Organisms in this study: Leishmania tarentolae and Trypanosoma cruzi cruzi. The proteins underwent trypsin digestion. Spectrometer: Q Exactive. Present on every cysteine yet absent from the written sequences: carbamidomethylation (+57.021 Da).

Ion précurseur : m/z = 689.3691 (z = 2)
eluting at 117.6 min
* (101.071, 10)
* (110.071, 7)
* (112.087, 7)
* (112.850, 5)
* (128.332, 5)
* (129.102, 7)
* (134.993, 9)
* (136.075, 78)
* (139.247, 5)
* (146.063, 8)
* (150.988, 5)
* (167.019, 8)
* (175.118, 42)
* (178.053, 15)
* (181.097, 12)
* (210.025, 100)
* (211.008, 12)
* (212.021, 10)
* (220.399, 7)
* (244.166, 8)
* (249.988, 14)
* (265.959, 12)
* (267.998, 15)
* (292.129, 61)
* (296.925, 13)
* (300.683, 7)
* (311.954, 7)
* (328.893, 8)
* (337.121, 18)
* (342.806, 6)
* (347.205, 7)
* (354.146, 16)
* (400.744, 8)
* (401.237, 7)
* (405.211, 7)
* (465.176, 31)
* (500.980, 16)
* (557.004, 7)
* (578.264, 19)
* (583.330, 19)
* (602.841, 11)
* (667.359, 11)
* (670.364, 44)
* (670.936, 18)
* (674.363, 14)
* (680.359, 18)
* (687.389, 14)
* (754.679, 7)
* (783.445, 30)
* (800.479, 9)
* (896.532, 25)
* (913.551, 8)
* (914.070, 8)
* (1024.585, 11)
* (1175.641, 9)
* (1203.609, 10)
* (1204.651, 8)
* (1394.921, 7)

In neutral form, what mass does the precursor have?
1376.724 Da, the result of (m/z minus 1.00728) times 2.

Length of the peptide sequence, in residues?
11 amino acid residues.

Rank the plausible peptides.
1) (ac)-MYQLLSPRTAR - 99%

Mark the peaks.
mz,ion
101.07,immonium Q
112.09,immonium R-NH3
136.08,immonium Y
146.06,a1+
175.12,y1+
292.13,int YQ
300.68,y5++
337.12,b2+
347.21,y3+
400.74,y7++
405.21,int YQL
465.18,b3+
578.26,b4+
583.33,y5-NH3+
602.84,y10++
670.36,y6-NH3+
680.36,prec-H2O++
687.39,y6+
783.45,y7-NH3+
800.48,y7+
896.53,y8-NH3+
913.55,y8+
1024.59,y9-NH3+
1203.61,b10+

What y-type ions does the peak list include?
y1, y3, y5, y6, y7, y8 and y10.

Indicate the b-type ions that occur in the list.
b2, b3, b4 and b10.